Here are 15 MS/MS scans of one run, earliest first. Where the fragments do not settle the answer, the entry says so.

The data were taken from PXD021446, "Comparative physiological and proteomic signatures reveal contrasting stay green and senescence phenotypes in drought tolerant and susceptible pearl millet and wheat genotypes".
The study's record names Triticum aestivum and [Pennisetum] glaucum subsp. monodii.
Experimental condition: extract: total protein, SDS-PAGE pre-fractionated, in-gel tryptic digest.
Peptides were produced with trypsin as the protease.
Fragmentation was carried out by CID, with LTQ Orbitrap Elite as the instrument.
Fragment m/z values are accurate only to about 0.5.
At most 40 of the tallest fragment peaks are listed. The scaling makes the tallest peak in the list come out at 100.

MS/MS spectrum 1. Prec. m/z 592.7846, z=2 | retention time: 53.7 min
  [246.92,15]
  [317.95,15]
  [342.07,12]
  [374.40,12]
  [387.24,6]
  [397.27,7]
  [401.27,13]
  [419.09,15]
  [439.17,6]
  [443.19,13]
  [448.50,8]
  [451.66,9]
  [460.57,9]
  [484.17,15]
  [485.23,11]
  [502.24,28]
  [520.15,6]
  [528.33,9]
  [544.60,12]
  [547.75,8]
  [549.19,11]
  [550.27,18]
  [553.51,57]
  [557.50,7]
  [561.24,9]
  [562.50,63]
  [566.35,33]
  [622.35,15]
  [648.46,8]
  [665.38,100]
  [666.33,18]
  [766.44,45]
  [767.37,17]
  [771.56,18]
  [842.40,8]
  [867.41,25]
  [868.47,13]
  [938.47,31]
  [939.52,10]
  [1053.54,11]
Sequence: MDATTPK[Carbamyl]YSK
Match probability: 0.90
Other contenders: none
PTMs: carbamylation on K7 | Mass error: +0.3 ppm | Precursor neutral mass: 1183.555 Da
Fragment ions: y3+ at 397.27, y5+ at 665.38, y6+ at 766.44, y7+ at 867.41, y8+ at 938.47, y9+ at 1053.54, b2+ at 246.92, b3+ at 317.95, b4+ at 419.09, b5+ at 520.15, y4-H2O+ at 550.27, y5-NH3+ at 648.46, b4-H2O+ at 401.27, b5-H2O+ at 502.24, y5+ iso1 at 666.33, y6+ iso1 at 767.37, y7+ iso1 at 868.47, y8+ iso1 at 939.52

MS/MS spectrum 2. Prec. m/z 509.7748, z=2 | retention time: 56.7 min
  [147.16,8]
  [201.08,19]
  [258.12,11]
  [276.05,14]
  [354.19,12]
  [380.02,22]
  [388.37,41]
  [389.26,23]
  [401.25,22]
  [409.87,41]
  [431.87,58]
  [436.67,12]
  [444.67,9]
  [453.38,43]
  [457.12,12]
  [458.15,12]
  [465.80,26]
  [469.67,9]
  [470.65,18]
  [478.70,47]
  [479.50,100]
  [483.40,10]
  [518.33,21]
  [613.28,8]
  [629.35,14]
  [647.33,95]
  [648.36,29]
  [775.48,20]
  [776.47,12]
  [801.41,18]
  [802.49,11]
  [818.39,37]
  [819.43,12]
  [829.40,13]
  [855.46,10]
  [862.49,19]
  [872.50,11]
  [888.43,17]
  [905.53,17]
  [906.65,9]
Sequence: LSK[Carbamyl]EEIEK
Match probability: 0.90
Other contenders: none
PTMs: carbamylation on K3 | Mass error: +0.8 ppm | Precursor neutral mass: 1017.535 Da
Fragment ions: y1+ at 147.16, y2+ at 276.05, y3+ at 389.26, y4+ at 518.33, y5+ at 647.33, y6+ at 818.39, y6++ at 409.87, y7+ at 905.53, y7++ at 453.38, b2+ at 201.08, b7+ at 872.50, y2-H2O+ at 258.12, y5-H2O+ at 629.35, y6-NH3+ at 801.41, y7-NH3+ at 888.43, b3-H2O+ at 354.19, b5-NH3+ at 613.28, b7-NH3+ at 855.46, y5+ iso1 at 648.36, y6-NH3+ iso1 at 802.49, y6+ iso1 at 819.43, y7+ iso1 at 906.65

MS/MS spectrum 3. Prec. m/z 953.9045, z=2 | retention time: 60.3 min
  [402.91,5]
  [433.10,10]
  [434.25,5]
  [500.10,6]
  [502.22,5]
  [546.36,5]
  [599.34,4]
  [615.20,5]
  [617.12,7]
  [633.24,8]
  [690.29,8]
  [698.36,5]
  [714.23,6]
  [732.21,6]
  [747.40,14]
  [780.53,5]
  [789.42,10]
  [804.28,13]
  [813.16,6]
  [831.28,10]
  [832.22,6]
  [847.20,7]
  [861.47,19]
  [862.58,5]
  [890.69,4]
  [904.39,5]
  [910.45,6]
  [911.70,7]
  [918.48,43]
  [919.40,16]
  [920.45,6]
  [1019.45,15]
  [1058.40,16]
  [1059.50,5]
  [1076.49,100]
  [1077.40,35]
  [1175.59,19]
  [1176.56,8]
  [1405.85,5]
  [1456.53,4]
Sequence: VDN[Deamidated]GDDDVGTGGGGGSLGSGGR
Match probability: 0.95
Other contenders: none
PTMs: deamidation on N3 | Mass error: +0.4 ppm | Precursor neutral mass: 1905.794 Da
Fragment ions: y5+ at 433.10, y6+ at 546.36, y7+ at 633.24, y8+ at 690.29, y9+ at 747.40, y10+ at 804.28, y11+ at 861.47, y12+ at 918.48, y13+ at 1019.45, y14+ at 1076.49, y15+ at 1175.59, y19++ at 789.42, y21++ at 904.39, b5+ at 502.22, b6+ at 617.12, b7+ at 732.21, b8+ at 831.28, y14-H2O+ at 1058.40, b7-H2O+ at 714.23, b8-H2O+ at 813.16, b17-H2O+ at 1456.53, b8+ iso1 at 832.22, y11+ iso1 at 862.58, y12+ iso1 at 919.40, y14+ iso1 at 1077.40, y15+ iso1 at 1176.56

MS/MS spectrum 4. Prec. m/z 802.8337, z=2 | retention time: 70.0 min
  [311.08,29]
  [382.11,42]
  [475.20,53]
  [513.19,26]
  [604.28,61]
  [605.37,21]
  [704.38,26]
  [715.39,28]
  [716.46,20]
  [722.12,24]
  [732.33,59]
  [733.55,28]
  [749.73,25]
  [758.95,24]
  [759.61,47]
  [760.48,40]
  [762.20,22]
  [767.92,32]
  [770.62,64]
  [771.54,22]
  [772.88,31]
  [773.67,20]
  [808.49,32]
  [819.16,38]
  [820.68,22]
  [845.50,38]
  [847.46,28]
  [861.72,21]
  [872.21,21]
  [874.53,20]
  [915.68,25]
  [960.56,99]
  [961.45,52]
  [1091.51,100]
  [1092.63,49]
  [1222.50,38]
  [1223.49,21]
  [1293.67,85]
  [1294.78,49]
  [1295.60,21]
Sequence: YM[Oxidation]AMMDLQEGNER isolated at M+1
Match probability: 0.99
Other contenders: none
PTMs: oxidation on M2 | Precursor neutral mass: 1603.653 Da (M+1 peak)
Fragment ions: y4+ at 475.20, y5+ at 604.28, y6+ at 732.33, y7+ at 845.50, y8+ at 960.56, y9+ at 1091.51, y10+ at 1222.50, y11+ at 1293.67, b2+ at 311.08, b3+ at 382.11, b4+ at 513.19, b7+ at 872.21, y6-NH3+ at 715.39, y5+ iso1 at 605.37, y8+ iso1 at 961.45, y9+ iso1 at 1092.63, y10+ iso1 at 1223.49, y11+ iso1 at 1294.78

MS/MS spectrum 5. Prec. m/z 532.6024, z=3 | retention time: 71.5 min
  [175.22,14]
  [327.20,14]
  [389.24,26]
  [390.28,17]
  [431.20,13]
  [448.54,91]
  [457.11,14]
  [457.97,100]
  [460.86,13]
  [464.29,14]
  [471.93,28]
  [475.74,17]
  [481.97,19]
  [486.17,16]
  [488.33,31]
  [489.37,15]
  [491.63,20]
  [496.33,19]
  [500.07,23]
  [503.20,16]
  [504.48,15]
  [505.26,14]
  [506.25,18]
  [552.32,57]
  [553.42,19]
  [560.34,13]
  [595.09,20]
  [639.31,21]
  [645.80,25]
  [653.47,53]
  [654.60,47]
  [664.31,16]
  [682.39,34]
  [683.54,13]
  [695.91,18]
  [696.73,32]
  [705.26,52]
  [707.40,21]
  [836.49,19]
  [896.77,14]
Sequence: DATGHLSPYTYTLR isolated at M+1
Match probability: 0.99
Other contenders: none
PTMs: none | Precursor neutral mass: 1594.785 Da (M+1 peak)
Fragment ions: y1+ at 175.22, y3+ at 389.24, y4+ at 552.32, y5+ at 653.47, y7++ at 457.11, y12++ at 705.26, b7+ at 682.39, b9++ at 471.93, b7-H2O+ at 664.31, b4-H2O+ or y5++ at 327.20, b6+ or b11-H2O++ at 595.09, y4+ iso1 at 553.42, b7+ iso1 at 683.54

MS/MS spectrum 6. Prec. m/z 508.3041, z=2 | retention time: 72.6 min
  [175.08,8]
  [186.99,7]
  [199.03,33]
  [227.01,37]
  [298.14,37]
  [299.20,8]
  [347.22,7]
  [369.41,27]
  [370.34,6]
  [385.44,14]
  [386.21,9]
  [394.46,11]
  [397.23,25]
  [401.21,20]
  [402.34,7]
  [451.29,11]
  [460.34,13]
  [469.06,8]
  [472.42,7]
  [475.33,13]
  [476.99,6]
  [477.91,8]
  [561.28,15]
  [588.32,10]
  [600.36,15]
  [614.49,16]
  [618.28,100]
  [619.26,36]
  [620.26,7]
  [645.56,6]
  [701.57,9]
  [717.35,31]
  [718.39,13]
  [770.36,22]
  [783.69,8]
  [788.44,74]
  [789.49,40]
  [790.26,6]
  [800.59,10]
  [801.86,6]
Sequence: LLAVGTLDGR isolated at M+1
Match probability: 0.99
Other contenders: none
PTMs: none | Precursor neutral mass: 1014.594 Da (M+1 peak)
Fragment ions: y1+ at 175.08, y3+ at 347.22, y4+ at 460.34, y5+ at 561.28, y6+ at 618.28, y7+ at 717.35, y8+ at 788.44, y9++ at 451.29, b2+ at 227.01, b3+ at 298.14, b4+ at 397.23, y6-H2O+ at 600.36, y8-H2O+ at 770.36, a2+ at 199.03, y6+ iso1 at 619.26, y7+ iso1 at 718.39, y8+ iso1 at 789.49

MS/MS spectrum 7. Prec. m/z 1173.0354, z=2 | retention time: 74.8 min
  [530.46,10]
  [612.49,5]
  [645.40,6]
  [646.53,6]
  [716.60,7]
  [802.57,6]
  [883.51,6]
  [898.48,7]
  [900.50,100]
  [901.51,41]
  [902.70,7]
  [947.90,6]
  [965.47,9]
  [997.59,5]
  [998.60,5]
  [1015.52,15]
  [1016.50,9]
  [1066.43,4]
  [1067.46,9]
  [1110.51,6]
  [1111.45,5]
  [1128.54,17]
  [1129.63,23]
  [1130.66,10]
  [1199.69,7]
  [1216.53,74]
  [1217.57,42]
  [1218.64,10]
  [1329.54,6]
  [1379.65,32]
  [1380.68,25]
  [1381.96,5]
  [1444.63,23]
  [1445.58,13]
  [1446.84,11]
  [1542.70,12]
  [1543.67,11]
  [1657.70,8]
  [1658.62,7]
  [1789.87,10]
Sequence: VLSQQMDYYSNDPSADQINR isolated at M+1
Match probability: 0.99
Other contenders: none
PTMs: none | Source protein: V-SNARE coiled-coil homology domain-containing protein (CFC21_096365, A0A9R1MYI5) | Precursor neutral mass: 2344.056 Da (M+1 peak)
Fragment ions: y4+ at 530.46, y5+ at 645.40, y6+ at 716.60, y8+ at 900.50, y9+ at 1015.52, y10+ at 1129.63, y11+ at 1216.53, y12+ at 1379.65, y13+ at 1542.70, y14+ at 1657.70, y18++ at 1066.43, b7+ at 802.57, b8+ at 965.47, b9+ at 1128.54, b11+ at 1329.54, b12+ at 1444.63, y8-NH3+ at 883.51, y9-H2O+ at 997.59, y9-NH3+ at 998.60, y11-NH3+ at 1199.69, b9-H2O+ at 1110.51, y8+ iso1 at 901.51, y9+ iso1 at 1016.50, y10+ iso1 at 1130.66, y11+ iso1 at 1217.57, y12+ iso1 at 1380.68, b12+ iso1 at 1445.58, y13+ iso1 at 1543.67, y14+ iso1 at 1658.62

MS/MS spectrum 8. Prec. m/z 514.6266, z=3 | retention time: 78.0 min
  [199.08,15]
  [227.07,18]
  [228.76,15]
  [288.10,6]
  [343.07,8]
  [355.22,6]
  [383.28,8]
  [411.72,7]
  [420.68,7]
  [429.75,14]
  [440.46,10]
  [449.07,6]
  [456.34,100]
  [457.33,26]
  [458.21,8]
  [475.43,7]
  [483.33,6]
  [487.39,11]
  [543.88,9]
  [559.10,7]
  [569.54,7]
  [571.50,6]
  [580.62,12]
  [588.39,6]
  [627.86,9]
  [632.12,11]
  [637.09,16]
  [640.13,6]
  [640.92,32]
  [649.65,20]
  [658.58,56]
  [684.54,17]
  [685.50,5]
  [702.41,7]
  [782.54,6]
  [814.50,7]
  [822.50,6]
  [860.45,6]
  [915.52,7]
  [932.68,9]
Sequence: IIGVSVDSSGK[Carbamyl]PALR
Match probability: 0.85
Other contenders: none
PTMs: carbamylation on K11 | Mass error: +0.4 ppm | Precursor neutral mass: 1540.858 Da
Fragment ions: y2+ at 288.10, y4+ at 456.34, y4++ at 228.76, y9++ at 487.39, y11++ at 580.62, y13++ at 658.58, b2+ at 227.07, b4+ at 383.28, b6+ at 569.54, b10+ at 915.52, b11++ at 543.88, b13++ at 627.86, y11-H2O++ at 571.50, y13-H2O++ at 649.65, y8++ or b9++ at 429.75, y6+ or b7+ at 684.54, y4+ iso1 at 457.33

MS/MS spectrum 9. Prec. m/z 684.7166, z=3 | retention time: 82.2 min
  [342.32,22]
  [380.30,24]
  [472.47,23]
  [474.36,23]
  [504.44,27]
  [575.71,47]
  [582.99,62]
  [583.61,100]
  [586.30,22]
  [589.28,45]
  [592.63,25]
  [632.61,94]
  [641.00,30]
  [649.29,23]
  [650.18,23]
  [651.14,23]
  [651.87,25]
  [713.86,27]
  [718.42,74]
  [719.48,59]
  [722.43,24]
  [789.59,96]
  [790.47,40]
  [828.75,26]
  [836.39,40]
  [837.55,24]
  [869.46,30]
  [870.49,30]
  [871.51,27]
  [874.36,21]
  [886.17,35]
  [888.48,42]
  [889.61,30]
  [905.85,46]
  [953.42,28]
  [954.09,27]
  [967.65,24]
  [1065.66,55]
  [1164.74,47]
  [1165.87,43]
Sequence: IAVITQGADPVVVAEDGK[Carbamyl]VK
Match probability: 0.90
Other contenders: none
PTMs: carbamylation on K18 | Mass error: +0.8 ppm | Precursor neutral mass: 2051.128 Da
Fragment ions: y4+ at 474.36, y5+ at 589.28, y6+ at 718.42, y7+ at 789.59, y8+ at 888.48, y11++ at 592.63, y12++ at 650.18, y14++ at 713.86, y16++ at 828.75, b7++ at 342.32, b9+ at 869.46, b11+ at 1065.66, b12+ at 1164.74, b12++ at 582.99, b13++ at 632.61, b19++ at 953.42, b4-NH3+ at 380.30, y7+ iso1 at 790.47, y8+ iso1 at 889.61, b12+ iso1 at 1165.87

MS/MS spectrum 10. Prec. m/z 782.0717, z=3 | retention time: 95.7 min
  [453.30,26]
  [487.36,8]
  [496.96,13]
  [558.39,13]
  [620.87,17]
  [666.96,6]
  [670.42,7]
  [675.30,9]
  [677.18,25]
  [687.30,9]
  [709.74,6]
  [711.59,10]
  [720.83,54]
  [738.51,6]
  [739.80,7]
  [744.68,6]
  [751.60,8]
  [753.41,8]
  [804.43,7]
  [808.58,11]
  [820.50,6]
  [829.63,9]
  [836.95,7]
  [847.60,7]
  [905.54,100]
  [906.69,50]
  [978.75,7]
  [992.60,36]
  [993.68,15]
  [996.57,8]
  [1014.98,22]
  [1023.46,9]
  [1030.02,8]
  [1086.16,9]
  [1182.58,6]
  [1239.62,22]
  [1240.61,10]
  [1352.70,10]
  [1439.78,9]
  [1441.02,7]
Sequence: IWN[Deamidated]GNTPIVDAGLSPSYAAQLR
Match probability: 0.75
Other contenders: IWNGN[Deamidated]TPIVDAGLSPSYAAQLR, probability 0.10
Precursor neutral mass: 2343.193 Da
Fragment ions, assuming the first: y4+ at 487.36, y5+ at 558.39, y7+ at 808.58, y8+ at 905.54, y8++ at 453.30, y9+ at 992.60, y9++ at 496.96, y13++ at 675.30, y16++ at 829.63, y20++ at 1023.46, b6+ at 687.30, b9+ at 996.57, b11+ at 1182.58, b12+ at 1239.62, b13+ at 1352.70, b13++ at 677.18, b14+ at 1439.78, b14++ at 720.83, y16-H2O++ at 820.50, b6-NH3+ at 670.42, b14-H2O++ at 711.59, y8+ iso1 at 906.69, y9+ iso1 at 993.68, b12+ iso1 at 1240.61

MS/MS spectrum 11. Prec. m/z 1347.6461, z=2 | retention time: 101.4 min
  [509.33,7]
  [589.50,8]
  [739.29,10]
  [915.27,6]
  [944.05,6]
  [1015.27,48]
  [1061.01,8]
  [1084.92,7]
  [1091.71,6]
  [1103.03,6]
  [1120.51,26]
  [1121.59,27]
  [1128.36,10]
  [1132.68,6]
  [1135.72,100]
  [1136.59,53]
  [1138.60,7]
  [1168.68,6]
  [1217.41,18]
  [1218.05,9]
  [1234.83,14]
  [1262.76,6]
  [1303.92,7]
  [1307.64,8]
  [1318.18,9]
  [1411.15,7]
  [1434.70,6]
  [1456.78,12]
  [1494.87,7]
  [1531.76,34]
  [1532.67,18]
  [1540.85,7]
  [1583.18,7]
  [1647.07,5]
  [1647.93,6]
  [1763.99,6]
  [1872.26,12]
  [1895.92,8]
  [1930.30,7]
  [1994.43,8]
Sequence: FLYPGSPGLDDPLSNPFSEAAGGSAAR isolated at M+1
Match probability: 0.90
Other contenders: none
PTMs: none | Precursor neutral mass: 2693.278 Da (M+1 peak)
Fragment ions: y7+ at 589.50, y12+ at 1120.51, y13+ at 1234.83, y15+ at 1434.70, y16+ at 1531.76, y17+ at 1647.07, y21++ at 1015.27, y24++ at 1135.72, y25++ at 1217.41, y16+ iso1 at 1532.67, y17+ iso1 at 1647.93

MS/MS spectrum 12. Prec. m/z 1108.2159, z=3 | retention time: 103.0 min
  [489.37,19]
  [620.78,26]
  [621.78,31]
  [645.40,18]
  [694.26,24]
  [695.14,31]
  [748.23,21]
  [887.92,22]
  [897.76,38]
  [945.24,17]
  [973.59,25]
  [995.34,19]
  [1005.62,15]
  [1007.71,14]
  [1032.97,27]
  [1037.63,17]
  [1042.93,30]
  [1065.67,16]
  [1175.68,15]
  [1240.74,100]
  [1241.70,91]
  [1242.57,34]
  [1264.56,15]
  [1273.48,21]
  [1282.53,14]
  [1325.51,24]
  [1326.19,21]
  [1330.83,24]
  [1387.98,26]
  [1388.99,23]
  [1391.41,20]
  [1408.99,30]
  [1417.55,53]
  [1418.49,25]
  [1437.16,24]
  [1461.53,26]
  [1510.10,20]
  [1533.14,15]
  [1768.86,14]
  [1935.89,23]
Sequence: SGAADAAESPFGSSVTSGN[Deamidated]VAAFPGLNTLGVSINR
Match probability: 0.75
Other contenders: SGAADAAESPFGSSVTSGNVAAFPGLNTLGVSINR isolated at M+1, probability 0.15
Precursor neutral mass: 3321.626 Da
Fragment ions, assuming the first: y4+ at 489.37, y6+ at 645.40, y9+ at 973.59, y12+ at 1240.74, y12++ at 620.78, y13+ at 1387.98, y20++ at 995.34, y26++ at 1282.53, y27++ at 1325.51, b20++ at 897.76, b22+ at 1935.89, b26++ at 1175.68, b23-H2O++ at 1032.97, b29-H2O++ at 1330.83, b31-H2O++ at 1408.99, b31++ or b16-H2O+ at 1417.55, y30++ or b32++ at 1461.53, y12+ iso1 at 1241.70, y13+ iso1 at 1388.99

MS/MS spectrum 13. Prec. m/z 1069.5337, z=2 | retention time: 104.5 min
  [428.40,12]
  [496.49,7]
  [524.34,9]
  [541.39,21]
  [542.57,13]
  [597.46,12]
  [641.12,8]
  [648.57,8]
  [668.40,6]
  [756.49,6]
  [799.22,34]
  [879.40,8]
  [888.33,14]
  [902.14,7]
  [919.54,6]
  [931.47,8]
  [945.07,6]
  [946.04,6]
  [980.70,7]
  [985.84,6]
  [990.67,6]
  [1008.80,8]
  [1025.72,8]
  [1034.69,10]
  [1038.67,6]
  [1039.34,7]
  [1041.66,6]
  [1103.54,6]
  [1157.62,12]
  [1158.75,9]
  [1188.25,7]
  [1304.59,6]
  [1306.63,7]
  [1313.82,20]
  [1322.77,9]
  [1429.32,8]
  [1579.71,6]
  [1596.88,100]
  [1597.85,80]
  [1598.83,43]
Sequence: VIDNVPADGVVNYLAGDMFK isolated at M+1
Match probability: 0.85
Other contenders: none
PTMs: none | Source protein: O-methyltransferase ZRP4 (CFC21_103181, A0A9R1N604) | Precursor neutral mass: 2137.053 Da (M+1 peak)
Fragment ions: y5+ at 597.46, y6+ at 668.40, y10+ at 1157.62, y12+ at 1313.82, y15+ at 1596.88, y15++ at 799.22, b5+ at 541.39, b10+ at 980.70, y9-NH3+ at 1041.66, y12-H2O++ at 648.57, b5-NH3+ at 524.34, y10+ iso1 at 1158.75

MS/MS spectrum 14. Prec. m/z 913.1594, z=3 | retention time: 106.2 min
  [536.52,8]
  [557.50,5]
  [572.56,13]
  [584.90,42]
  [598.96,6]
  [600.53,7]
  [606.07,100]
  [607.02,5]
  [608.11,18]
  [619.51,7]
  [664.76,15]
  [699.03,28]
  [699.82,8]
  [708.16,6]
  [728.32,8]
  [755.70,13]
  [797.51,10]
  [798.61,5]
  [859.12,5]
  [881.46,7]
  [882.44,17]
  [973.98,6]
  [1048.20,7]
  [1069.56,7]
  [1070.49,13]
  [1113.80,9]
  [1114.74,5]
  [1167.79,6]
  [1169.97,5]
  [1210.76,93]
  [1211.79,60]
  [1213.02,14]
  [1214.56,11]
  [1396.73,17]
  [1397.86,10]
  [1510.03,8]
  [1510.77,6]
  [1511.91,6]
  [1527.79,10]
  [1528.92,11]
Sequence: LGGTASLPDLM[Oxidation]AALSLPPPK[Carbamyl]EPFLSR
Match probability: 0.40
Other contenders: none
Precursor neutral mass: 2736.456 Da
Fragment ions: y5+ at 619.51, y9+ at 1113.80, y9++ at 557.50, y10+ at 1210.76, y10++ at 606.07, y19++ at 1069.56, y21++ at 1169.97, b7+ at 600.53, b13+ at 1214.56, b13++ at 608.11, b14++ at 664.76, b16+ at 1527.79, b13-H2O++ at 598.96, b15-H2O+ at 1396.73, b15-H2O++ at 699.03, b16-H2O+ at 1510.03, b16-H2O++ at 755.70, b12++ or a7+ at 572.56, y9+ iso1 at 1114.74, y10+ iso1 at 1211.79, b15-H2O+ iso1 at 1397.86, b16+ iso1 at 1528.92

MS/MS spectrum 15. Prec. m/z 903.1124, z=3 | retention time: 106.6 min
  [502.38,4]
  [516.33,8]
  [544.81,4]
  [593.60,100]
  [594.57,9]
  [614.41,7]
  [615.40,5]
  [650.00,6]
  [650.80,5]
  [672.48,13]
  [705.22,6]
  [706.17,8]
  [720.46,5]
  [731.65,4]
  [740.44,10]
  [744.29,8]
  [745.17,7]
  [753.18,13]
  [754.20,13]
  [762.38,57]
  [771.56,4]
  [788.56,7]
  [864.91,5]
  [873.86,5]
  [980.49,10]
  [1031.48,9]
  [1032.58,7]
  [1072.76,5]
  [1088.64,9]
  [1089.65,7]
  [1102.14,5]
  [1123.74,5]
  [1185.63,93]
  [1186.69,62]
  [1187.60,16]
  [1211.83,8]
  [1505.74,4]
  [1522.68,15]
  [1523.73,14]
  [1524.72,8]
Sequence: LDSFTSSK[Carbamyl]ADAENLPGPFDGLDVLR
Match probability: 0.35
Other contenders: none
Precursor neutral mass: 2706.315 Da
Fragment ions: y4+ at 502.38, y6+ at 672.48, y9+ at 1031.48, y9++ at 516.33, y10+ at 1088.64, y10++ at 544.81, y11+ at 1185.63, y11++ at 593.60, y12++ at 650.00, y14++ at 771.56, y16++ at 864.91, y20++ at 1072.76, b9+ at 980.49, b13++ at 705.22, b14+ at 1522.68, b7-H2O+ at 720.46, b14-NH3+ at 1505.74, b14-H2O++ or b14-NH3++ at 753.18, y9+ iso1 at 1032.58, y10+ iso1 at 1089.65, y11+ iso1 at 1186.69, b14+ iso1 at 1523.73